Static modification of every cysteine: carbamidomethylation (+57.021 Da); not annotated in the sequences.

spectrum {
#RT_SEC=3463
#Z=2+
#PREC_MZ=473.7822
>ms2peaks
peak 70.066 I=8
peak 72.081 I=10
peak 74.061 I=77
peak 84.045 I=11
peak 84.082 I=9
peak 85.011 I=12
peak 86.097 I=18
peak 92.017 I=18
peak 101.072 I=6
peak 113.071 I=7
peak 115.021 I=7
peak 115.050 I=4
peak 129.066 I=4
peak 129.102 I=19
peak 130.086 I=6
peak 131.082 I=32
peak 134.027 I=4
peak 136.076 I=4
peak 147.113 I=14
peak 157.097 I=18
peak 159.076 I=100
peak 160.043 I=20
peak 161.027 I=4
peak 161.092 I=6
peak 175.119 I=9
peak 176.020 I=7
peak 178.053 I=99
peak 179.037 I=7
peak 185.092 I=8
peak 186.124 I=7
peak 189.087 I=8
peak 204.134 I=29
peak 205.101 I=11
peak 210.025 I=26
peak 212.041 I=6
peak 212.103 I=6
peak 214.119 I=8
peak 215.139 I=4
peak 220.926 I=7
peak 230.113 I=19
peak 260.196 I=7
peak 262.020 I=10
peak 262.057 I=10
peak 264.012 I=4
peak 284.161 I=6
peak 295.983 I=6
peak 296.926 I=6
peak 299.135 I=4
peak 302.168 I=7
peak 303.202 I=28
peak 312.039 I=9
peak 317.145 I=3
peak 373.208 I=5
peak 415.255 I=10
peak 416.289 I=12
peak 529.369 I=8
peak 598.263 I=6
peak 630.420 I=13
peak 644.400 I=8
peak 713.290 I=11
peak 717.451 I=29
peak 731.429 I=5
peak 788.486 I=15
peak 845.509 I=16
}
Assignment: TGASTLIVGK (99%)
Modified residues: none
Calculated mass: 945.5495 Da
Precursor error: +0.4 ppm
Bonds covered: 9 of 9
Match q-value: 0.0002
Peak labels:
mz,ion
72.081,immonium V
74.061,a1
84.082,immonium K-NH3
86.097,immonium L/I
101.072,GA-CO internal
129.066,GA internal
129.102,y1-H2O
130.086,y1-NH3
131.082,a2
147.113,y1
157.097,VG internal
159.076,b2
161.092,ST-CO internal
186.124,y2-H2O
189.087,ST internal
204.134,y2
212.103,b3-H2O
215.139,TL internal
230.113,b3
284.161,STL-H2O internal
299.135,b4-H2O
302.168,STL internal
303.202,y3
317.145,b4
373.208,ASTL internal
415.255,STLI internal
416.289,y4
529.369,y5
630.420,y6
717.451,y7
788.486,y8
845.509,y9

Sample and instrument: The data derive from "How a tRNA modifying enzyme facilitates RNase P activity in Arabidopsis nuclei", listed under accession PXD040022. Sample origin: Nicotiana benthamiana. The study examines protein partners of Arabidopsis nuclear RNase P and RNase Z, focusing on the tRNA methyltransferase TRM1A. Tagged Arabidopsis TRM1A (CFP-HA) was transiently expressed in Nicotiana benthamiana leaves, alone or together with FLAG-tagged nuclear RNase Z (TRZ3), and co-purifying proteins were identified by immunoprecipitation and mass spectrometry in triplicate. Sample conditions: material: leaves; extract: immunoprecipitation. Protein digestion was performed with trypsin. Acquired on Q Exactive.